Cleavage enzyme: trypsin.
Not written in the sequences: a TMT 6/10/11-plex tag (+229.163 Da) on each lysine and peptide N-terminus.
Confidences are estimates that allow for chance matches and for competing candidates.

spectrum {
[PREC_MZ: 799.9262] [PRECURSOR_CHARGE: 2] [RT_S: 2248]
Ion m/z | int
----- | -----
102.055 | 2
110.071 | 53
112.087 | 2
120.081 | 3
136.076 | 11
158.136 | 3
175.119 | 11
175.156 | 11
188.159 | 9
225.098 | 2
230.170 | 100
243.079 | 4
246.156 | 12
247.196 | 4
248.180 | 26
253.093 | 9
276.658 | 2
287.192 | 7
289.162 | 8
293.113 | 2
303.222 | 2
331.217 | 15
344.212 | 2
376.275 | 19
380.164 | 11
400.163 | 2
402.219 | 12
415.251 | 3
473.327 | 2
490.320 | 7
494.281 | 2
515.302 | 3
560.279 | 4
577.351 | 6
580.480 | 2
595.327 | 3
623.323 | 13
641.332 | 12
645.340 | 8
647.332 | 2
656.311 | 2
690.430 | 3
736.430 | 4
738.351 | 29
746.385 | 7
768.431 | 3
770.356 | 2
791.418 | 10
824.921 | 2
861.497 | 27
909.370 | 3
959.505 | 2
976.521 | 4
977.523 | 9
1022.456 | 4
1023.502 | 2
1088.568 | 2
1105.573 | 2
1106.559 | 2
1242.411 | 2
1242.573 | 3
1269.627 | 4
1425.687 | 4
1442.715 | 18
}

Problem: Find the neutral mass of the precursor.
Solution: Subtract 1.00728 from the m/z and multiply the result by 2: 1597.838 Da.

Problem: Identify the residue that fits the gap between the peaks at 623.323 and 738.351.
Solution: The two peaks differ by 115.028; this matches asparagine (N) with deamidation, residue mass 115.027.

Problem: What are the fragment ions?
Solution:
376.275	y1 +K
490.320	y2 +N
577.351	y3 +S
690.430	y4 +L
861.497	y6 +GN
976.521	y7 +N(deam)
1105.573	y8 +E
331.217	b1 +T
494.281	b2 +Y
623.323	b3 +E
738.351	b4 +N(deam)
959.505	y7-NH3
303.222	a1
595.327	a3
791.418	p-NH3^2
102.055	Imm-E
136.076	Imm-Y
230.170	tag ion

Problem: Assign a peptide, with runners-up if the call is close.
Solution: TYEN(deam)GNLSNK [secure, 99%]

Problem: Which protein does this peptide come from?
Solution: Patatin-like phospholipase, putative (PF3D7_0924000, Q8I2R7), residues 1087 to 1096.

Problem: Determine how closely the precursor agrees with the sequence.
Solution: The expected m/z is 799.9249, making the error +1.6 ppm.

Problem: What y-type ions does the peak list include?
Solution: y1, y2, y3, y4, y6, y7 and y8.

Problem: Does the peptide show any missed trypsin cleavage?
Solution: None present.